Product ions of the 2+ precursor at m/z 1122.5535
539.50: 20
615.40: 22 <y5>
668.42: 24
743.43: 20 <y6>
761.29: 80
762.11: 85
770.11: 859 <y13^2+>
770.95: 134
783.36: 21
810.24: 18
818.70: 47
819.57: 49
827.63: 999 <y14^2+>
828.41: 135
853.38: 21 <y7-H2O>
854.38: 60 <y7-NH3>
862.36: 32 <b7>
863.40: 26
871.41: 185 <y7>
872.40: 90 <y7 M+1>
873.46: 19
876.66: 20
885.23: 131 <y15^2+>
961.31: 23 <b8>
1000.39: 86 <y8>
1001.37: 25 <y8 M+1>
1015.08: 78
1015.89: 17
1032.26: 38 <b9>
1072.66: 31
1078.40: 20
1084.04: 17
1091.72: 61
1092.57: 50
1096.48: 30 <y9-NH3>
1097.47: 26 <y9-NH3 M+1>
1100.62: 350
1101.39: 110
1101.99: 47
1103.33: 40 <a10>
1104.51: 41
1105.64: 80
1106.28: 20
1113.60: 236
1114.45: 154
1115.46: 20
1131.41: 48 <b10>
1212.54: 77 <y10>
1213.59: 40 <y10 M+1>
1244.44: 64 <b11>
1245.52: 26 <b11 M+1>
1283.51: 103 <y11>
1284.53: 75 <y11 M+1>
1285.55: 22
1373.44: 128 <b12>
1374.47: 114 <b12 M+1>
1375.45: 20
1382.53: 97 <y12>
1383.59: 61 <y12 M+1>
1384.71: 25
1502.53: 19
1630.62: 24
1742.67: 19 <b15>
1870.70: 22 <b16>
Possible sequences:
1. TNMEDDRVAVLEQQLQQAR: high, 99%
Theoretical neutral mass: 2243.0964 Da
Error: -1.8 ppm
Cleavages seen: 13 of 18
Precursor neutral mass: 2243.092 Da
Order not fixed by the main ion series: T1-E4, Q17-R19

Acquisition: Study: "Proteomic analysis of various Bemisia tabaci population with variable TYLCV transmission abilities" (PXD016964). Derived from Bemisia tabaci. The sample: material: whole adult insects; medium: cotton seedlings. Proteolysis was carried out with trypsin. The instrument used was LTQ Orbitrap Velos. Fragment m/z values are accurate only to about 0.5.